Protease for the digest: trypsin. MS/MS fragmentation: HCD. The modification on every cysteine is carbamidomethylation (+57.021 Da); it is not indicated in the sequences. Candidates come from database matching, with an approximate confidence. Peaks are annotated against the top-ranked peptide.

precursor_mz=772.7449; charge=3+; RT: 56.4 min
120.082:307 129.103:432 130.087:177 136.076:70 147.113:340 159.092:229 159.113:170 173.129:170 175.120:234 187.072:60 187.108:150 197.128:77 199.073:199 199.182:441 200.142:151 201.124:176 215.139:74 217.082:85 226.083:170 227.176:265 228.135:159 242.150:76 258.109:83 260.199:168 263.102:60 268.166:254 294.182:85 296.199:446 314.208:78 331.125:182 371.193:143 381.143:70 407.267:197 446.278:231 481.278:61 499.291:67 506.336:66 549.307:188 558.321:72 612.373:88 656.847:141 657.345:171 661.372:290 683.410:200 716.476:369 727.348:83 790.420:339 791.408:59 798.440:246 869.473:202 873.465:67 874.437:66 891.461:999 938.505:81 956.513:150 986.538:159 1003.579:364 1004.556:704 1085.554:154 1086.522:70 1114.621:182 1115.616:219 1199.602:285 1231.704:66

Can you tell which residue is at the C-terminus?
Residue: lysine (K).

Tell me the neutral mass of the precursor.
That works out to 2315.213 Da: (m/z − 1.00728) × 3.

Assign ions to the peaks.
y1 +K = 147.113, y2 +L = 260.199, y3 +W = 446.278, y5 +NT = 661.372, y6 +E = 790.420, y7 +T = 891.461, y8 +L = 1004.556, b4 = 499.291, b5 +L = 612.373, b6 +A = 683.410, b7 +D = 798.440, b8 +A = 869.473, b9 +S = 956.513, b10 +E = 1085.554, b11 +N = 1199.602, b12^2 +L = 656.847, y1-H2O = 129.103, y1-NH3 = 130.087, y7-H2O = 873.465, y7-NH3 = 874.437, y8-H2O = 986.538, b4-H2O = 481.278, b9-H2O = 938.505, int(AD) = 187.072, int(LT-H2O) = 197.128, int(SE-H2O) = 199.073, int(LL-CO) = 199.182, int(NL-CO) = 200.142, int(LT) = 215.139, int(SE) = 217.082, int(LL) = 227.176, int(NL) = 228.135, int(LQ) = 242.150, int(QE) = 258.109, int(SEN) = 331.125, int(LQE) = 371.193, immonium W = 159.092, b12^2 isotope = 657.345

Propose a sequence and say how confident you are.
KLQELADASENLLTENTWLK [0.99]

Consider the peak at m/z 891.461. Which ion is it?
m/z 891.461 is due to y7, that is, the last 7 residues (TENTWLK), charge 1+.

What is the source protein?
Thioredoxin domain-containing protein 11 (TXNDC11, Q6PKC3), residues 903 to 922.

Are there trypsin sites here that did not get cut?
1, located after K1.

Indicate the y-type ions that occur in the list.
y1, y2, y3, y5, y6, y7 and y8.